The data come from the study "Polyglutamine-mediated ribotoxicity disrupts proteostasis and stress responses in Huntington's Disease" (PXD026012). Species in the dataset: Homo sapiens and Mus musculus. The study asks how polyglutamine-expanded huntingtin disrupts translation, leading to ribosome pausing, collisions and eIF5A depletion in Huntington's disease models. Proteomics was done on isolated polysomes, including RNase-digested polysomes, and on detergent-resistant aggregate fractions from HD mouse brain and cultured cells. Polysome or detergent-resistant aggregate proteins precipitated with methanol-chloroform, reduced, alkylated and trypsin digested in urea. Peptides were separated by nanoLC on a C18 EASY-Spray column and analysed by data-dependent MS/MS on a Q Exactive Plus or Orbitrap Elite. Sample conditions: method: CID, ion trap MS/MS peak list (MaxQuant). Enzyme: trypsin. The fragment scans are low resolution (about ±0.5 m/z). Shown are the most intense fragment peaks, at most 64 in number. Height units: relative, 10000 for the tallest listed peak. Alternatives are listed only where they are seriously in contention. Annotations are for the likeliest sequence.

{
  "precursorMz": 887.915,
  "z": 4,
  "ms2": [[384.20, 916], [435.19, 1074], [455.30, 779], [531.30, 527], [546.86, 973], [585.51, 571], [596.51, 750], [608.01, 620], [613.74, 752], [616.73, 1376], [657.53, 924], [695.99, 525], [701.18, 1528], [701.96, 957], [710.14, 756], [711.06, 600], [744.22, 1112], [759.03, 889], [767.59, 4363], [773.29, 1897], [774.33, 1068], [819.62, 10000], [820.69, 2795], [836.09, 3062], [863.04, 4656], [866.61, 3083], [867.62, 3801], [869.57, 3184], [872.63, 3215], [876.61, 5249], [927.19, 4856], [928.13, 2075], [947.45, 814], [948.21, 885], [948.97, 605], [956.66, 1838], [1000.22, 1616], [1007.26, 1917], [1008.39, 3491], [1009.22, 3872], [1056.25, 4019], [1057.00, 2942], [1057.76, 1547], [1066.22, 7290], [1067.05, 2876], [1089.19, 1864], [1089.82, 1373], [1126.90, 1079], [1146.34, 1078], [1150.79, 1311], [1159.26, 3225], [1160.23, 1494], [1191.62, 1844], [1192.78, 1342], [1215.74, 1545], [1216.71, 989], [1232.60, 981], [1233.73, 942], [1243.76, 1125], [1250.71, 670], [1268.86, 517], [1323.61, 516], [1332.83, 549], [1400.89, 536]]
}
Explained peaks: 384.20 (b3), 435.19 (y8++), 531.30 (b4), 546.86 (y16+++), 585.51 (y11++), 613.74 (y12++), 616.73 (b10++), 657.53 (y13++), 710.14 (b11++), 767.59 (b12++), 773.29 (b6 or y21+++), 819.62 (y16++), 869.57 (y8), 876.61 (y17++), 927.19 (y18++), 947.45 (b15-H2O++), 956.66 (b15++), 1008.39 (y19++), 1056.25 (y28+++), 1066.22 (y20++), 1089.19 (y29+++), 1126.90 (y30+++), 1159.26 (y21++), 1232.60 (b10), 1233.73 (b10 isotope)
Interpretation: [Carbamidomethyl]-LNVFKNDQDTWDYTNPNLSGQGDPGSNPNKR (0.60); none of these (0.40)